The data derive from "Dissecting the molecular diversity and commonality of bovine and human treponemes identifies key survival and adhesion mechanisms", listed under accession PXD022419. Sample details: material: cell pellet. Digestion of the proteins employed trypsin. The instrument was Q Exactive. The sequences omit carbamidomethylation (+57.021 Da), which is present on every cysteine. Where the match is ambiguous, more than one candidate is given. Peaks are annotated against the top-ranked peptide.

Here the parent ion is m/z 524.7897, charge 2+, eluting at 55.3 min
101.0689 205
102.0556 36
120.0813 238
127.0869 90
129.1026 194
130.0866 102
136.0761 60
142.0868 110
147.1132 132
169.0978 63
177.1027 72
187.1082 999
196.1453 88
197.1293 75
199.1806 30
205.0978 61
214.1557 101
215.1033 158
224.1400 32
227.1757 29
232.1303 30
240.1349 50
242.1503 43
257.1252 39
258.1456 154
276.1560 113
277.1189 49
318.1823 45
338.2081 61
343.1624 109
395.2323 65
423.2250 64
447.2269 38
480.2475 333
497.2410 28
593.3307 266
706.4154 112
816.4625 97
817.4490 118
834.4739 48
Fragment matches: y1 = 147.1132 | y2 = 276.1560 | y3 = 423.2250 | y4 = 480.2475 | y5 = 593.3307 | y6 = 706.4154 | y7 = 834.4739 | b2 = 215.1033 | b3 = 343.1624 | y1-H2O = 129.1026 | y1-NH3 = 130.0866 | y2-H2O = 258.1456 | y7-H2O = 816.4625 | y7-NH3 = 817.4490 | a2 = 187.1082 | int GF-CO = 177.1027 | int IL-CO = 199.1806 | int GF = 205.0978 | int QI-CO = 214.1557 | int IL = 227.1757 | int QI = 242.1503 | int FE = 277.1189 | int LGF = 318.1823 | int LGFE = 447.2269 | imm E = 102.0556 | imm F = 120.0813
Match: DVQILGFEK 99%
PTMs: none; Matched intensity: 79%; Cleavages seen: 7 of 8; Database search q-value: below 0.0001